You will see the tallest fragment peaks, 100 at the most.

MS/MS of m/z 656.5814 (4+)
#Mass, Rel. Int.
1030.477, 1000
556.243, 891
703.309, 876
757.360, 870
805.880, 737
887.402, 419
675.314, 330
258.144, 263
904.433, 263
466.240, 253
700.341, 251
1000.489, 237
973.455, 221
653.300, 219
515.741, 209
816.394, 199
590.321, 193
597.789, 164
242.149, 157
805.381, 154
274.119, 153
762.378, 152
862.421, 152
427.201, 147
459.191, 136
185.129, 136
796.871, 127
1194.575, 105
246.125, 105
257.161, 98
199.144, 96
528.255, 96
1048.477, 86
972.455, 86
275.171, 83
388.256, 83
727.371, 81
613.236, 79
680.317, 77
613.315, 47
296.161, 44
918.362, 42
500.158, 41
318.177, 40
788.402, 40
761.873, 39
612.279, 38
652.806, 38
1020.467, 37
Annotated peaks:
- 275.171: y2 +QK
- 388.256: y3 +I
- 590.321: y5 +SD
- 727.371: y6 +H
- 887.402: y7 +C[Carbamidomethyl]
- 1000.489: y8 +I
- 1194.575: y10 +GH
- 597.789: y10(2+)
- 761.873: y13(2+) +SIQ
- 805.381: y14(2+) +S
- 199.144: b2 +VV
- 257.161: y2-H2O
- 258.144: y2-NH3
- 652.806: y11-H2O(2+)
- 653.300: y11-NH3(2+)
- 796.871: y14-NH3(2+)
- 296.161: internal PPT
- 427.201: internal PPTM
- 459.191: internal PTME
- 500.158: internal C[Carbamidomethyl]HSD
- 556.243: internal PPTME
- 703.309: internal PPTMEF
Match: VVPPTMEFLSSIQGHIC[Carbamidomethyl]HSDIQK
Chance of being right: 90%
Modified residues: carbamidomethylation on C17 | Formula: C115H183N31O35S2 | Theoretical neutral mass: 2622.2934 Da | Backbone bonds with an ion: 10 of 22 | Observed mass: 2622.296 Da | Stretches of unproven order: P3-L9, S11-Q13, G14-H15, S19-D20, Q22-K23

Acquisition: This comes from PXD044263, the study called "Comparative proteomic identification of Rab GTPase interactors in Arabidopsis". The analysed material came from Arabidopsis thaliana. Sample details: strain: Col-0; material: roots; treatment: naphthyl acetic acid; dose: 5 µM; time: 3 days after treatment (17 days growth); medium: 0.3x Murashige and Skoog, 1% sucrose, liquid; extract: anti-GFP co-immunoprecipitation of crosslinked microsomes. Proteins were proteolysed with trypsin. The instrument used was Q Exactive.